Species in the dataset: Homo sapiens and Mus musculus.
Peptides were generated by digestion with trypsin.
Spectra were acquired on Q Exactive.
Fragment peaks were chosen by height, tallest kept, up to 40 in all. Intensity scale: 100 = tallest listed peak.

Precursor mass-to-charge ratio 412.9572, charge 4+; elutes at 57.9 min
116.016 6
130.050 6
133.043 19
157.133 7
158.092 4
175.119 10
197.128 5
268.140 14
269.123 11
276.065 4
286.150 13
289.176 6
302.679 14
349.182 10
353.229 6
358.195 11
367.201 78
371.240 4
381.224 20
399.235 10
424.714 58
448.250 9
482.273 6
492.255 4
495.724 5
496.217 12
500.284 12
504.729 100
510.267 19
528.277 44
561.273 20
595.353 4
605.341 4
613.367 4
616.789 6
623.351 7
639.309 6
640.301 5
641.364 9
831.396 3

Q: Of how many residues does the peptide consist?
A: Residues: 13.

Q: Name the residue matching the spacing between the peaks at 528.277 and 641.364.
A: The spacing of 113.087 matches leucine or isoleucine (L/I), whose residue mass is 113.084.

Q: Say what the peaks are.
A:
| m/z | ion |
|---|---|
| 175.119 | y1 +R |
| 349.182 | y3 +SS |
| 448.250 | y4 +V |
| 302.679 | y5(2+) +R |
| 367.201 | y6(2+) +E |
| 424.714 | y7(2+) +D |
| 504.729 | y8(2+) +C[Carbamidomethyl] |
| 561.273 | y9(2+) +L |
| 286.150 | b2 +ER |
| 399.235 | b3 +L |
| 528.277 | b4 +E |
| 641.364 | b5 +L |
| 158.092 | y1-NH3 |
| 358.195 | y6-H2O(2+) |
| 831.396 | y7-NH3 |
| 495.724 | y8-H2O(2+) |
| 496.217 | y8-NH3(2+) |
| 616.789 | y10-H2O(2+) |
| 268.140 | b2-H2O |
| 269.123 | b2-NH3 |
| 381.224 | b3-H2O |
| 510.267 | b4-H2O |
| 623.351 | b5-H2O |
| 371.240 | a3 |
| 500.284 | a4 |
| 613.367 | a5 |
| 276.065 | internal C[Carbamidomethyl]D |
| 133.043 | immonium C(cam) |

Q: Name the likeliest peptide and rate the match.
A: ERLELC[Carbamidomethyl]DERVSSR, very strong

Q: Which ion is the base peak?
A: m/z 504.729 is identified as y8(2+), representing the last 8 residues (CDERVSSR), charge 2+.